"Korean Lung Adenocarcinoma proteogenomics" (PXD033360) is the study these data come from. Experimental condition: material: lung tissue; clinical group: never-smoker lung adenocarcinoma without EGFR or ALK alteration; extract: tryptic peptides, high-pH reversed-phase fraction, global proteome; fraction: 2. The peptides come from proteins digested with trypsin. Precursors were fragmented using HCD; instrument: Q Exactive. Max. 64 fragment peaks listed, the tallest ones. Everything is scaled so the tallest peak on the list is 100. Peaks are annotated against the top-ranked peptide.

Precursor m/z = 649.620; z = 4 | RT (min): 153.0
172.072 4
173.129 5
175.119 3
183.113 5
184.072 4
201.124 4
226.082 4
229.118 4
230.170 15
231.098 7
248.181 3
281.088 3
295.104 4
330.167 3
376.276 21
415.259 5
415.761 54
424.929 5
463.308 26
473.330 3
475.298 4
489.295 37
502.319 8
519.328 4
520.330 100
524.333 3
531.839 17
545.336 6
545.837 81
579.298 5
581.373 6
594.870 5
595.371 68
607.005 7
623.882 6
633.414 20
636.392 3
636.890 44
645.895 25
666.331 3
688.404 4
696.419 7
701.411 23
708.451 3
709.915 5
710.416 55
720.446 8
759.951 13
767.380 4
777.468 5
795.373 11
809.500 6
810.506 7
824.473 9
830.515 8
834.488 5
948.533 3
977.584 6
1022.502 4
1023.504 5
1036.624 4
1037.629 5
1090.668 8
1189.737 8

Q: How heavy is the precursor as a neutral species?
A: The m/z less the proton mass (1.00728), all multiplied by 4, is 2594.451 Da.

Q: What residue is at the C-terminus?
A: The residue is lysine (K).

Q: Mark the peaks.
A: 376.276 is y1 | 463.308 is y2 | 520.330 is y3 | 633.414 is y4 | 720.446 is y5 | 777.468 is y6 | 834.488 is y7 | 948.533 is y8 | 830.515 is b4 | 415.761 is b4^2 | 977.584 is b5 | 489.295 is b5^2 | 1090.668 is b6 | 545.837 is b6^2 | 1189.737 is b7 | 595.371 is b7^2 | 645.895 is b8^2 | 710.416 is b9^2 | 759.951 is b10^2 | 824.473 is b11^2 | 502.319 is y3-H2O | 636.890 is b8-H2O^2 | 701.411 is b9-H2O^2 | 172.072 is int. NG | 173.129 is int. VT-CO | 183.113 is int. VT-H2O | 201.124 is int. VT | 229.118 is int. EV | 231.098 is int. TE | 330.167 is int. VTE | 230.170 is whole tag

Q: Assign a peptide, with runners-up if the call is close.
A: (+229.16)-K(+229.16)GADFLVTEVENGGSLGSK(+229.16)
Estimated probability: 99%

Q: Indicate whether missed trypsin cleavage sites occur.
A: The peptide has 1, after K1.

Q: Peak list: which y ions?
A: y1, y2, y3, y4, y5, y6, y7 and y8.